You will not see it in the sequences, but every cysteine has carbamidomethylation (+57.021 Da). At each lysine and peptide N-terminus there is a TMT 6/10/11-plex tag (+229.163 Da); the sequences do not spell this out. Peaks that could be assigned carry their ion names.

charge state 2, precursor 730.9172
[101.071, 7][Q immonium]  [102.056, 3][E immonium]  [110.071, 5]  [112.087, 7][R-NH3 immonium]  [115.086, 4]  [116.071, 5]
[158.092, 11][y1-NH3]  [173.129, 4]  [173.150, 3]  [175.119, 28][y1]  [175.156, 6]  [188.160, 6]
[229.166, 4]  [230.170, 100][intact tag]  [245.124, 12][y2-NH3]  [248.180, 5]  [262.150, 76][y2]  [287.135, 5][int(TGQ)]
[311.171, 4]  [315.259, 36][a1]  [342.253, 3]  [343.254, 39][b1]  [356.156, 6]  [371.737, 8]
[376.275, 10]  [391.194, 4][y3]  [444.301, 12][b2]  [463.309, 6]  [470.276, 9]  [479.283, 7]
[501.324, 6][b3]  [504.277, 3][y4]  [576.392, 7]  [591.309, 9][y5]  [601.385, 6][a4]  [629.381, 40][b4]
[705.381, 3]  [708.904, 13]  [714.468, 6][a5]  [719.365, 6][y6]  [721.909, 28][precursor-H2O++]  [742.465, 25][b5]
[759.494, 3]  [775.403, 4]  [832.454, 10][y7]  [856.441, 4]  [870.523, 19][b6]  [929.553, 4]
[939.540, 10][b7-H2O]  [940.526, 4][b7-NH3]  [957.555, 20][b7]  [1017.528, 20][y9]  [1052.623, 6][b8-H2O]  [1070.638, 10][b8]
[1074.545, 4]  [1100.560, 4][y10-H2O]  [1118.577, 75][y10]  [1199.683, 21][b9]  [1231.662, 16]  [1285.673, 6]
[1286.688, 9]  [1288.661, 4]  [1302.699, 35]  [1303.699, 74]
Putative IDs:
1. ITGQLQSLESR: 99%
Modifications: only the fixed ones; Molecular formula: C59[13C]4H110N17[15N]O21; Theoretical neutral mass: 1459.8197 Da; Bonds covered: 10 of 10; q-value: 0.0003; Protein match: Microtubule actin crosslinking factor 1 (MACF1, A0A8V0Z4R2); Position in protein: 5306-5316; Organism: Gallus gallus

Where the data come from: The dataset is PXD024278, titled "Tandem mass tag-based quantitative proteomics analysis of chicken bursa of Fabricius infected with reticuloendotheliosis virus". The sample is from Gallus gallus. Sample conditions: strain: specific-pathogen-free chicken; material: bursa of Fabricius; fraction: 5. The peptides come from proteins digested with trypsin. Spectra were recorded on Q Exactive Plus using HCD fragmentation.